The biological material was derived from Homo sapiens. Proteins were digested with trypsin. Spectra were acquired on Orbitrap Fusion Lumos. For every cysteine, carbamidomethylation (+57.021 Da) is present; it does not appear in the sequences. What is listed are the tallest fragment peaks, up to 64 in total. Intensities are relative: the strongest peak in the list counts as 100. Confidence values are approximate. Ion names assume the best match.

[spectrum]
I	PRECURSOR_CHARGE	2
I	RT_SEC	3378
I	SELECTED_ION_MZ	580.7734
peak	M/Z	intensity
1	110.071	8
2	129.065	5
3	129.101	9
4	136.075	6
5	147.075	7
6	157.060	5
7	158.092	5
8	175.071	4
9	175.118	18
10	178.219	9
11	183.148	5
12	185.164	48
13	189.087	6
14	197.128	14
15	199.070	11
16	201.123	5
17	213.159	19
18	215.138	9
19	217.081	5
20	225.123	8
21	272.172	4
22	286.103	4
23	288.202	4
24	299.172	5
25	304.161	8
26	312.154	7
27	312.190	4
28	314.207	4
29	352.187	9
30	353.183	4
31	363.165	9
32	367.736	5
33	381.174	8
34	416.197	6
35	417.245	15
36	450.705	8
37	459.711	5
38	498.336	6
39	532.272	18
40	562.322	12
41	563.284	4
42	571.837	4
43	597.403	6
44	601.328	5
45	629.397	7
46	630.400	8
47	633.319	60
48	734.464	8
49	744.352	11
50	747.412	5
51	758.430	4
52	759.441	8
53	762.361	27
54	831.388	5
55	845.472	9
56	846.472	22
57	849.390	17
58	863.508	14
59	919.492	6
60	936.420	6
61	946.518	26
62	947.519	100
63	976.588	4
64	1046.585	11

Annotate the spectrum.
{"y1": 175.118, "y2": 304.161, "y3": 417.245, "y4": 532.272, "y5": 633.319, "y6": 762.361, "y7": 849.390, "y8": 936.420, "b2": 225.123, "b3": 312.154, "y1-NH3": 158.092, "y6-H2O": 744.352, "y7-H2O": 831.388, "y7-H2O^2+": 416.197, "y8-H2O^2+": 459.711, "b4-H2O": 381.174, "a2": 197.128}

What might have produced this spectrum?
#1 [Gln->pyro-Glu]-QLSSETDLER (prob. 99%)
Likely also present: IVTSEEVIIR, 2+, precursor 579.84. Ions: b2 213.159, y2 288.202, b3 314.207, y5 629.397, y7 845.472, y8 946.518